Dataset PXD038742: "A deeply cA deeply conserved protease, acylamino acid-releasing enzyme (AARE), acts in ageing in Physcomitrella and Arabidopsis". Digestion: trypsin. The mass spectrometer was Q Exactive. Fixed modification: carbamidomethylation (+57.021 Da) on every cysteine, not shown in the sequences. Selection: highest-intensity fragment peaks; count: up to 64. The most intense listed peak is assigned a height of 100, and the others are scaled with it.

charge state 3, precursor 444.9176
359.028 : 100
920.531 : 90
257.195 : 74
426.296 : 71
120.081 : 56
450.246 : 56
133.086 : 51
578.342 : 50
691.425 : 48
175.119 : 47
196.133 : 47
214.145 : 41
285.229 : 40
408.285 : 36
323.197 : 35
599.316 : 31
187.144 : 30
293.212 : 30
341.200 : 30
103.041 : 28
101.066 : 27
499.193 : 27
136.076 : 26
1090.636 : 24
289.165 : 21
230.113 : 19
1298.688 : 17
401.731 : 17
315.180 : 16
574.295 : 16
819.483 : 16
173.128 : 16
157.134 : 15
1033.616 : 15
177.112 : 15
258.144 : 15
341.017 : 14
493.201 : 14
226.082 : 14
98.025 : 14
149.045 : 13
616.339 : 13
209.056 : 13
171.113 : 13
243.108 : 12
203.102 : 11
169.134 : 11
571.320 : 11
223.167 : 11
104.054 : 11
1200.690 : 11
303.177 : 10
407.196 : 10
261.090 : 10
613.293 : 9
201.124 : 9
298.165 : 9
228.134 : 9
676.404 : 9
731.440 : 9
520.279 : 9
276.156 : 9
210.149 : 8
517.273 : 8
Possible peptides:
1. NQGITQLKFQR | 99%
Modifications: none
Elemental formula: C58H97N19O17
Precursor error: -0.0 ppm
Cleavages seen: 9 of 10
Observed mass: 1331.731 Da
Annotation: immonium F (120.08), y1 (175.12), b2-NH3 (226.08), b2 (243.11), y2 (303.18), y6-NH3^2 (401.73), y3 (450.25), y4 (578.34), y5 (691.43), y6 (819.48), y7 (920.53), y8 (1033.62), y9 (1090.64), y10-H2O (1200.69)